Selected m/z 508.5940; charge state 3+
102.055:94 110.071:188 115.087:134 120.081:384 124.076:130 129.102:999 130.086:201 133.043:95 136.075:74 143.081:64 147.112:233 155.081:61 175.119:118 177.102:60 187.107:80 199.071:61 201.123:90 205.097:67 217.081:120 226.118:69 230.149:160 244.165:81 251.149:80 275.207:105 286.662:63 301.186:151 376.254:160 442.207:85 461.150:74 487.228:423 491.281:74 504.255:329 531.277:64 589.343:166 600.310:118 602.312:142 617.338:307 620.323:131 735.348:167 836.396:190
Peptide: KGFGNIATN[Deamidated]EDTKK
Confidence: secure
Also possible: none close
Mods: deamidation on N9
Chemical formula: C65H106N18O24
Share of listed intensity explained: 75%
Bonds covered: 9 of 13
From protein: Fibrinogen beta chain (Fgb, P14480)
Position in protein: 289-302
Order not fixed by the main ion series: K1-N5
Identified fragments:
102.055 94 immonium E
110.071 188 ?
115.087 134 ?
120.081 384 immonium F
124.076 130 ?
129.102 999 y1-H2O
130.086 201 y1-NH3
133.043 95 ?
136.075 74 ?
143.081 64 ?
147.112 233 y1
155.081 61 ?
175.119 118 ?
177.102 60 int(GF-CO)
187.107 80 ?
199.071 61 int(TN[Deamidated]-H2O)
201.123 90 ?
205.097 67 int(GF)
217.081 120 int(TN[Deamidated])
226.118 69 ?
230.149 160 int(TK)
244.165 81 ?
251.149 80 ?
275.207 105 y2
286.662 63 ?
301.186 151 ?
376.254 160 y3
442.207 85 ?
461.150 74 int(TN[Deamidated]ED)
487.228 423 b5-NH3
491.281 74 y4
504.255 329 b5
531.277 64 ?
589.343 166 a6
600.310 118 b6-NH3
602.312 142 y5-H2O
617.338 307 b6
620.323 131 y5
735.348 167 y6
836.396 190 y7

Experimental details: The sample was taken from Rattus norvegicus. Experimental condition: method: nanoLC-MS/MS, data-dependent acquisition, label-free. Protein cleavage by trypsin.